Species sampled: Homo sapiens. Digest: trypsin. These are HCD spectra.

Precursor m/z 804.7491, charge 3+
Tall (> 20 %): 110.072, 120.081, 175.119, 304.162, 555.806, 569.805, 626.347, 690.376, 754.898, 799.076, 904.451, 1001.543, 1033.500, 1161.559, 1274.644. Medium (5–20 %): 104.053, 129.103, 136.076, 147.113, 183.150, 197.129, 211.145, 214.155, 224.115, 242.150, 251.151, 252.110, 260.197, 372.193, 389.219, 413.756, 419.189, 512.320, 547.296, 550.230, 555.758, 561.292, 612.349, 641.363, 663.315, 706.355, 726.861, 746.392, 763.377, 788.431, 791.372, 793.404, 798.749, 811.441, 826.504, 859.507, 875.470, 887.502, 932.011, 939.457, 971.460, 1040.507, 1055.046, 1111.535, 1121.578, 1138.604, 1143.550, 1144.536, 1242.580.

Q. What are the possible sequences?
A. RLLEEFVNHIQELQIMDER (very strong)

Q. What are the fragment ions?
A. {"y1": 175.119, "y2": 304.162, "y3": 419.189, "y4": 550.230, "y5": 663.315, "y6": 791.372, "y7": 904.451, "y8": 1033.500, "y9": 1161.559, "y10": 1274.644, "y11 2+": 706.355, "y12 2+": 763.377, "b4": 512.320, "b5": 641.363, "b6": 788.431, "b7": 887.502, "b8": 1001.543, "b9": 1138.604, "b9 2+": 569.805, "b10 2+": 626.347, "b11 2+": 690.376, "b12 2+": 754.898, "b13 2+": 811.441, "b14 2+": 875.470, "b15 2+": 932.011, "b17 2+": 1055.046, "y9-H2O": 1143.550, "y9-NH3": 1144.536, "b9-NH3": 1121.578, "b9-NH3 2+": 561.292, "b12-NH3 2+": 746.392, "a7": 859.507, "precursor-H2O 3+": 798.749, "precursor-NH3 3+": 799.076, "int IQ-CO": 214.155, "int NH-CO": 224.115, "int IQ": 242.150, "int HI": 251.151, "int NH": 252.110, "imm(M)": 104.053, "imm(H)": 110.072, "imm(F)": 120.081}

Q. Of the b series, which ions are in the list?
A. b4, b5, b6, b7, b8, b9, b10, b11, b12, b13, b14, b15 and b17.

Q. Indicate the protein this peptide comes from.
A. Exocyst complex component 5 (EXOC5, O00471), residues 41 to 59.

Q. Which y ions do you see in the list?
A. y1, y2, y3, y4, y5, y6, y7, y8, y9, y10, y11 and y12.